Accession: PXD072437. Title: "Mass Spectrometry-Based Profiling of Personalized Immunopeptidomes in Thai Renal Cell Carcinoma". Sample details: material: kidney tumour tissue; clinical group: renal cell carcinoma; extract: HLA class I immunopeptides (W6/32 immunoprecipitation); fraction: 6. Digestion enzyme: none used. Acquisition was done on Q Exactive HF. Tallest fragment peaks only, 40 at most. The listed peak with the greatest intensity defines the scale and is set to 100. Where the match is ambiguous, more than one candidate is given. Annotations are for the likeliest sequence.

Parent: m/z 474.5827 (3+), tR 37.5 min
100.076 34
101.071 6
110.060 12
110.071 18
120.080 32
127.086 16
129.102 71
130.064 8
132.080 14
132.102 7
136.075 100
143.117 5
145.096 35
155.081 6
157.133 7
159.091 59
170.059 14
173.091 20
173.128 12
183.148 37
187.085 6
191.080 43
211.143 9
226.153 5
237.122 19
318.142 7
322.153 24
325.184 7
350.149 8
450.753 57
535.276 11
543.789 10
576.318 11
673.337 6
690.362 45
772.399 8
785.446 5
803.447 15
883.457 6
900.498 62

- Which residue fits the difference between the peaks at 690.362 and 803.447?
  The residue matching the gap of 113.085 is leucine or isoleucine (L/I), residue mass 113.084.

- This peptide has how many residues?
  Residues: 11.

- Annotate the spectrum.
  - y4, 576.32
- y5, 690.36
- y6, 803.45
- y7, 900.50
- y7++, 450.75
- y8++, 543.79
- b2, 173.09
- y1-H2O, 129.10
- y5-NH3, 673.34
- y6-H2O, 785.45
- y8-NH3++, 535.28
- b2-H2O, 155.08
- b3-H2O, 318.14
- a2, 145.10
- internal PL-CO, 183.15
- internal PL, 211.14
- internal YW-CO, 322.15
- internal PLN, 325.18
- internal YW, 350.15
- Imm-Y, 136.08
- Imm-W, 159.09

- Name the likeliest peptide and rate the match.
  ATYWPLNWRSK
Match probability: 0.99